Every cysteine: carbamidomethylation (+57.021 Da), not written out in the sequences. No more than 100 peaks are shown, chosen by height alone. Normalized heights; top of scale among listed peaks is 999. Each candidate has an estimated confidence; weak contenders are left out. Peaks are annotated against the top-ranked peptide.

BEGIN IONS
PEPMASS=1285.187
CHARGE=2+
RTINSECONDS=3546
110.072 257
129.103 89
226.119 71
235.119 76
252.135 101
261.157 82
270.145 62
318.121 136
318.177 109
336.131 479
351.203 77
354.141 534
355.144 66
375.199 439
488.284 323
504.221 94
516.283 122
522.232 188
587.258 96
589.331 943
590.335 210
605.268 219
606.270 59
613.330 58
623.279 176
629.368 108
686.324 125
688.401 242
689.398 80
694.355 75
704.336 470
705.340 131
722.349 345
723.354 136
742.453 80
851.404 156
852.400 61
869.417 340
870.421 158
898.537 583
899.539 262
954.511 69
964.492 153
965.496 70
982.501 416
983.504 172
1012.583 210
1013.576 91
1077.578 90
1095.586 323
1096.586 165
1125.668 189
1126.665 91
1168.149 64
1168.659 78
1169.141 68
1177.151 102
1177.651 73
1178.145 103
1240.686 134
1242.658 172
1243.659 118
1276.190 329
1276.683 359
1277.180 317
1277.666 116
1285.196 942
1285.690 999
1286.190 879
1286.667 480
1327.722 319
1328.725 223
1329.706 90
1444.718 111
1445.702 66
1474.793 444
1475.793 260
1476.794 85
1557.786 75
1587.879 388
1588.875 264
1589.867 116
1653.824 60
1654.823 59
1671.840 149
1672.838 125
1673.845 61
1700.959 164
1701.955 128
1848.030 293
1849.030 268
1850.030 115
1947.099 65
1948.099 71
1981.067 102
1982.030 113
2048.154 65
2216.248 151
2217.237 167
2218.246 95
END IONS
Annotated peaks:
261.157 y2
318.177 y3
375.199 y4
488.284 y5
589.331 y6
688.401 y7
898.537 y9
1012.583 y10
1125.668 y11
1240.686 y12
1327.722 y13
1474.793 y14
1587.879 y15
1700.959 y16
1848.030 y17
1947.099 y18
2048.154 y19
2216.248 y21
1177.151 y22^2+
354.141 b3
522.232 b5
623.279 b6
722.349 b7
869.417 b8
982.501 b9
1095.586 b10
1242.658 b11
1444.718 b13
1557.786 b14
1671.840 b15
129.103 y1-H2O
1168.149 y22-H2O^2+
336.131 b3-H2O
504.221 b5-H2O
605.268 b6-H2O
704.336 b7-H2O
851.404 b8-H2O
964.492 b9-H2O
1077.578 b10-H2O
1653.824 b15-H2O
694.355 a7
954.511 a9
1276.190 prec-H2O^2+
1285.196 prec^2+
235.119 HP internal
252.135 PAT-H2O internal
270.145 PAT internal
516.283 PATVF internal
629.368 PATVFI internal
110.072 imm H
355.144 b3 M+1
590.335 y6 M+1
606.270 b6-H2O M+1
689.398 y7 M+1
705.340 b7-H2O M+1
723.354 b7 M+1
852.400 b8-H2O M+1
870.421 b8 M+1
899.539 y9 M+1
965.496 b9-H2O M+1
983.504 b9 M+1
1096.586 b10 M+1
1126.665 y11 M+1
1168.659 y22-H2O^2+ M+1
1177.651 y22^2+ M+1
1178.145 y22^2+ M+2
1243.659 b11 M+1
1276.683 prec-H2O^2+ M+1
1277.180 prec-H2O^2+ M+2
1285.690 prec^2+ M+1
1286.190 prec^2+ M+2
1328.725 y13 M+1
1475.793 y14 M+1
1476.794 y14 M+2
1588.875 y15 M+1
1589.867 y15 M+2
1654.823 b15-H2O M+1
1672.838 b15 M+1
1673.845 b15 M+2
1701.955 y16 M+1
1849.030 y17 M+1
1850.030 y17 M+2
1948.099 y18 M+1
2217.237 y21 M+1
2218.246 y21 M+2
Suggested sequence: ESHPATVFILFSDLNPLVTLGGNK, probability 99%
Chemical formula: C118H185N29O35
Calculated mass: 2568.3588 Da
Explained intensity: 91%
Species: Homo sapiens

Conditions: The material is from Homo sapiens. Proteolysis: trypsin. Ions fragmented via HCD.